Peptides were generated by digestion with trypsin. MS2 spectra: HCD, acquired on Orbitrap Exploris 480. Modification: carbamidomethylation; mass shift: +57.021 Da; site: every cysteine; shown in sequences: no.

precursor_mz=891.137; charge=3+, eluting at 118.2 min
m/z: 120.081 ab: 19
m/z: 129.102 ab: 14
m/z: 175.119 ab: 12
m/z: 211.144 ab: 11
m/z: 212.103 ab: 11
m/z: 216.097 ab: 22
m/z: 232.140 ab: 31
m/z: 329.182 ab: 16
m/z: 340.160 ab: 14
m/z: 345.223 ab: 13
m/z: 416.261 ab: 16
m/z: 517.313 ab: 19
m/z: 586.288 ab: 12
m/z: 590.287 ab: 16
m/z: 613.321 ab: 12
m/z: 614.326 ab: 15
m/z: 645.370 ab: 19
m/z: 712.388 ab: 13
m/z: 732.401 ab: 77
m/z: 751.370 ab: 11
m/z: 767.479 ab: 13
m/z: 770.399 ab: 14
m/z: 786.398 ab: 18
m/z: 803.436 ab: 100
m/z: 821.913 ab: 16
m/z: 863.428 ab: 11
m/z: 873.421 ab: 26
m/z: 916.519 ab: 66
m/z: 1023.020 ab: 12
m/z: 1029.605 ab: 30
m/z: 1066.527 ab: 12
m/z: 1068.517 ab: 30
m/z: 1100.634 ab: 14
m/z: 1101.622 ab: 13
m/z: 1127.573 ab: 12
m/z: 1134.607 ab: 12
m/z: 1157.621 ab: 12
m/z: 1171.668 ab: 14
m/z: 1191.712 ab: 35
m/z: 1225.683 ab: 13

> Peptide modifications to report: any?
No, nothing to report.

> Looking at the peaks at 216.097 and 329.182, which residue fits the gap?
A residue mass of 113.084, that of leucine or isoleucine (L/I), matches the observed gap of 113.085.

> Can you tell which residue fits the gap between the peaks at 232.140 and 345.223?
They sit 113.083 apart, and that matches leucine or isoleucine (L/I) (residue mass 113.084).

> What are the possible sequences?
TNLADAALDKNPEFAALLASQTALGR 99%

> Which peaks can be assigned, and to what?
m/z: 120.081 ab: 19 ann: imm(F)
m/z: 129.102 ab: 14 ann: unassigned
m/z: 175.119 ab: 12 ann: y1
m/z: 211.144 ab: 11 ann: unassigned
m/z: 212.103 ab: 11 ann: int(NP)
m/z: 216.097 ab: 22 ann: b2
m/z: 232.140 ab: 31 ann: y2
m/z: 329.182 ab: 16 ann: b3
m/z: 340.160 ab: 14 ann: unassigned
m/z: 345.223 ab: 13 ann: y3
m/z: 416.261 ab: 16 ann: y4
m/z: 517.313 ab: 19 ann: y5
m/z: 586.288 ab: 12 ann: b6
m/z: 590.287 ab: 16 ann: unassigned
m/z: 613.321 ab: 12 ann: unassigned
m/z: 614.326 ab: 15 ann: unassigned
m/z: 645.370 ab: 19 ann: y6
m/z: 712.388 ab: 13 ann: unassigned
m/z: 732.401 ab: 77 ann: y7
m/z: 751.370 ab: 11 ann: unassigned
m/z: 767.479 ab: 13 ann: unassigned
m/z: 770.399 ab: 14 ann: b8
m/z: 786.398 ab: 18 ann: b15 2+
m/z: 803.436 ab: 100 ann: y8
m/z: 821.913 ab: 16 ann: b16 2+
m/z: 863.428 ab: 11 ann: unassigned
m/z: 873.421 ab: 26 ann: unassigned
m/z: 916.519 ab: 66 ann: y9
m/z: 1023.020 ab: 12 ann: unassigned
m/z: 1029.605 ab: 30 ann: y10
m/z: 1066.527 ab: 12 ann: unassigned
m/z: 1068.517 ab: 30 ann: unassigned
m/z: 1100.634 ab: 14 ann: y11
m/z: 1101.622 ab: 13 ann: unassigned
m/z: 1127.573 ab: 12 ann: b11
m/z: 1134.607 ab: 12 ann: unassigned
m/z: 1157.621 ab: 12 ann: unassigned
m/z: 1171.668 ab: 14 ann: y12
m/z: 1191.712 ab: 35 ann: unassigned
m/z: 1225.683 ab: 13 ann: unassigned

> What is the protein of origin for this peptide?
Oxidoreductase (RL4186, Q1MBK8, Rhizobium johnstonii), residues 190 to 215; it is shared, with other genes numbering 6.

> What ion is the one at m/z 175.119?
The peak at m/z 175.119 comes from y1, that is, the last residue (R), charge 1+.